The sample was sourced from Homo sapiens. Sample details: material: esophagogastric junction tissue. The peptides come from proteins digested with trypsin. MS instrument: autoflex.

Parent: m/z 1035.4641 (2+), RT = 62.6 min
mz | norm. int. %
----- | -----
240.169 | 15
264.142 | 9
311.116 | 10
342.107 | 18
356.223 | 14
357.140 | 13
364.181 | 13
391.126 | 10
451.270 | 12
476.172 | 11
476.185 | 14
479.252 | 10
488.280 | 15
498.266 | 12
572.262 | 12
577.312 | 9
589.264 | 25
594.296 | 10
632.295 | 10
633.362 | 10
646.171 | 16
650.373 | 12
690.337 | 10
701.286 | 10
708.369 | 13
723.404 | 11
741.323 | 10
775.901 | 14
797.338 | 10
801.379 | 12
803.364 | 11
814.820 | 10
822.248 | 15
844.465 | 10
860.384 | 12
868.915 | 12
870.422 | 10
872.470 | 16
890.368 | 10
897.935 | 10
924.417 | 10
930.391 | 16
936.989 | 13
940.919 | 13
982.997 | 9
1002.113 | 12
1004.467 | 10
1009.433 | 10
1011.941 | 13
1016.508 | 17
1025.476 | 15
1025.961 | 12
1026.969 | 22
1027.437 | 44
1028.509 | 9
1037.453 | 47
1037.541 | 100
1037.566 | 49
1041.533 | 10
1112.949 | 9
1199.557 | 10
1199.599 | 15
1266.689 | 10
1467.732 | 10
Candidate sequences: unidentified
Observed mass: 2068.914 Da